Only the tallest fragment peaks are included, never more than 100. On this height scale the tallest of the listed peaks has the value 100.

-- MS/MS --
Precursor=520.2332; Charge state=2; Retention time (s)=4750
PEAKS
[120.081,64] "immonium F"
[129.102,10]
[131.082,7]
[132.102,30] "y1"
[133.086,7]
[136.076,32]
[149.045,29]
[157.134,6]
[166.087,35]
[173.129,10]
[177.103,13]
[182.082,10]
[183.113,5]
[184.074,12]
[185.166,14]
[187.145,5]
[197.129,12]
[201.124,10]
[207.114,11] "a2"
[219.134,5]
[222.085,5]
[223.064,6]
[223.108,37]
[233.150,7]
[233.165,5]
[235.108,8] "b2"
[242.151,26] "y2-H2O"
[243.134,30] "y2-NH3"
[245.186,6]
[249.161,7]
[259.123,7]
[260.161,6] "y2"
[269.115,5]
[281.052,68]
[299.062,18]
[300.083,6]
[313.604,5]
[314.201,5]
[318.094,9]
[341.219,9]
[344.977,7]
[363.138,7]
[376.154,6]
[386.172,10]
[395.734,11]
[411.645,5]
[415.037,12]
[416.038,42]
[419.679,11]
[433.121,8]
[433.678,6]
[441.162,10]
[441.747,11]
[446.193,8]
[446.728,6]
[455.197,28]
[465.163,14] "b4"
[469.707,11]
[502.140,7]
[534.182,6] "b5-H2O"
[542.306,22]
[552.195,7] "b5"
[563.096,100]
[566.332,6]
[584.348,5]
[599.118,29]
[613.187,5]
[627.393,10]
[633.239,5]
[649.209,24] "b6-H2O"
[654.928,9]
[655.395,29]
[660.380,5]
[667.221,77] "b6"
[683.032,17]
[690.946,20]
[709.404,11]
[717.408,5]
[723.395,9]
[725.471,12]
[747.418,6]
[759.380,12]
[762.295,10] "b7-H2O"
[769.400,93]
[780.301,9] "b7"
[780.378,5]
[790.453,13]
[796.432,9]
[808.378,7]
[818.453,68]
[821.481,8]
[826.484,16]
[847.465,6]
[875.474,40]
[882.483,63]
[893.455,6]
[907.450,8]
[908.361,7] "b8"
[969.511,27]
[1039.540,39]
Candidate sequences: {"FSDDSDLQL": "99%"}
Modified residues: none | Precursor error: +1.2 ppm | Share of listed intensity explained: 19% | Bonds covered: 6 of 8 | Taxon: Homo sapiens | Observed mass: 1038.452 Da | Residues the ladder does not order: F1-S2
Likely also present: ASINRIYGF [z=2] - y1 166.087, y2 223.108, y3 386.172, b5 542.306, b6 655.395, y6 769.400, b7 818.453, b8 875.474, y7 882.483, y8 969.511

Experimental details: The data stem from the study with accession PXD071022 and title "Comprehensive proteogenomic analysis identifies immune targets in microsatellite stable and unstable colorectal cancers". Sample organism: Homo sapiens. Take into account that no protease digestion was applied to these peptides. MS/MS acquired on Orbitrap Ascend.